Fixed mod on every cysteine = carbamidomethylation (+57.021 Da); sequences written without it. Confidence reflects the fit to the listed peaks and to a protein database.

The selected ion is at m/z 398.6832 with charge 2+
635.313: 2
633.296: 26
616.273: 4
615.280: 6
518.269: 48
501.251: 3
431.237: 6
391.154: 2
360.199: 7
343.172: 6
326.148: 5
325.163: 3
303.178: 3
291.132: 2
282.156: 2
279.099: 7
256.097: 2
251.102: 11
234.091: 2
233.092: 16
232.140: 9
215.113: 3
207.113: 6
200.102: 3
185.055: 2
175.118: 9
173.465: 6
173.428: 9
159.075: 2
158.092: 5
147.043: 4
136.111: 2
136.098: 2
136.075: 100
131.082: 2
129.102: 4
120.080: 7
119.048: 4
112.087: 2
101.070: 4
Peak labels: 175.118 y1 +R | 232.140 y2 +G | 360.199 y3 +Q | 431.237 y4 +A | 518.269 y5 +S | 633.296 y6 +D | 279.099 b2 +YD | 158.092 y1-NH3 | 215.113 y2-NH3 | 343.172 y3-NH3 | 615.280 y6-H2O | 616.273 y6-NH3 | 251.102 a2 | 131.082 int. SA-CO | 159.075 int. SA | 200.102 int. AQ | 101.070 Imm-Q | 112.087 Imm-R-NH3 | 136.075 Imm-Y
Peptide: YDSAQGR
ID confidence: very strong, 99%
Mods: none | Calculated monoisotopic mass: 795.3511 Da | Error: +0.9 ppm | Backbone bonds with an ion: 6 of 6 | Protein: Glyceraldehyde-3-phosphate dehydrogenase (gap, D5RAR0) | Residues: 47-53 | Measured neutral mass: 795.352 Da | Order taken from the database: none

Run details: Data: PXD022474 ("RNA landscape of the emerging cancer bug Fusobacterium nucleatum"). Sampled organism(s): Fusobacterium nucleatum subsp. nucleatum ATCC 23726. Sample conditions: strain: ATCC 23726. Cleavage enzyme: trypsin. The instrument was Orbitrap Fusion, and the fragmentation method was HCD.